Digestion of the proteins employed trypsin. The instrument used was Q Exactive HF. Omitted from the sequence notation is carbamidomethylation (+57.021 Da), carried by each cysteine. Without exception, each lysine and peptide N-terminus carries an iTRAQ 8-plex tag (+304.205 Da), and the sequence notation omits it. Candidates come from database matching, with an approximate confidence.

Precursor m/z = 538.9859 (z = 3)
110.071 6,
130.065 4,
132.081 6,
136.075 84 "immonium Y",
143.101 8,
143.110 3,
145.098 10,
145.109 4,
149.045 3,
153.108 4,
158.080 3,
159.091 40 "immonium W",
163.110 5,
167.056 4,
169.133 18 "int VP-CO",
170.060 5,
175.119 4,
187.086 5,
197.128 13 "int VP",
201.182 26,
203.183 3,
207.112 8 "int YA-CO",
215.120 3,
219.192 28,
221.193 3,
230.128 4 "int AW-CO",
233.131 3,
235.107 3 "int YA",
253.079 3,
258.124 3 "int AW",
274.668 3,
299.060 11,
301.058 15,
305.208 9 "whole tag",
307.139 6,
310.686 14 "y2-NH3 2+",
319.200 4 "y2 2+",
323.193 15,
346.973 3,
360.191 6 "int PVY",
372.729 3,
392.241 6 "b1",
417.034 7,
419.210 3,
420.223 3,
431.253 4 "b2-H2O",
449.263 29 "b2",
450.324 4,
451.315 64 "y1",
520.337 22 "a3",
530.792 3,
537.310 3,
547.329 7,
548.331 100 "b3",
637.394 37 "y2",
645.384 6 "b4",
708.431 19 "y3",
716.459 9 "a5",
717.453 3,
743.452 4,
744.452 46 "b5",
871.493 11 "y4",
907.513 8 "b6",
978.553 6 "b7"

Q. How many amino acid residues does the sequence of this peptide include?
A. The peptide is 9 residues long.

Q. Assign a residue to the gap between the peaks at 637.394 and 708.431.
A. Subtraction gives 71.037, which matches the residue mass of alanine (A) (71.037).

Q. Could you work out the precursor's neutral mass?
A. 1613.936 Da, i.e. (m/z − 1.00728) × 3.

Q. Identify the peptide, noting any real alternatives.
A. SGVPVYAWK
Confidence: 0.99
Other contenders: none

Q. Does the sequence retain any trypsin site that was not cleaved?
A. None present.

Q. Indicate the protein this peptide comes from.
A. Adenosylhomocysteinase (SAHH, A0A3Q9QZN1), residues 95 to 103 (not unique: other genes encoding it, 1).